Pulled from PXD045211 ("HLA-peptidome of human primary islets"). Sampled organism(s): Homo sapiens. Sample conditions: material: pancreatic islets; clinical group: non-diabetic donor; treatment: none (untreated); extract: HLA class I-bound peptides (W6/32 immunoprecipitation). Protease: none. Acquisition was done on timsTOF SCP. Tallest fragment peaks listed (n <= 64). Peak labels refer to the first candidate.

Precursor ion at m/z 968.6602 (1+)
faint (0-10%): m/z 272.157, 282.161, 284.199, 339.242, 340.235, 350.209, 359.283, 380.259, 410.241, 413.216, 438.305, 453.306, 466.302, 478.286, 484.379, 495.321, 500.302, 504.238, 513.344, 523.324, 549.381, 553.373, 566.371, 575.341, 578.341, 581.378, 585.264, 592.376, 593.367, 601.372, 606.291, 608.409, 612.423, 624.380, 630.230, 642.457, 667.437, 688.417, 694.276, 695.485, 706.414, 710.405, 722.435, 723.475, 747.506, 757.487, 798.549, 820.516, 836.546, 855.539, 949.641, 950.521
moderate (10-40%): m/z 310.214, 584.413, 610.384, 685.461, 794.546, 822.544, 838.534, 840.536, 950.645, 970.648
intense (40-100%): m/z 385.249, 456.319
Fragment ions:
456.319	y4
584.413	y5 +K
685.461	y6 +T
798.549	y7 +L
284.199	b3 +GLL
385.249	b4 +T
513.344	b5 +K
610.384	b6 +P
723.475	b7 +I
822.544	b8 +V
438.305	y4-18
667.437	y6-18
495.321	b5-18
592.376	b6-18
593.367	b6-17
695.485	a7
794.546	a8
950.645	precursor-18
310.214	internal-PIV
339.242	internal-KPI
Peptide: GLLTKPIVK [99%]
Modifications: none | Formula: C46H85N11O11 | Monoisotopic mass: 967.6430 Da | Neutral mass: 967.653 Da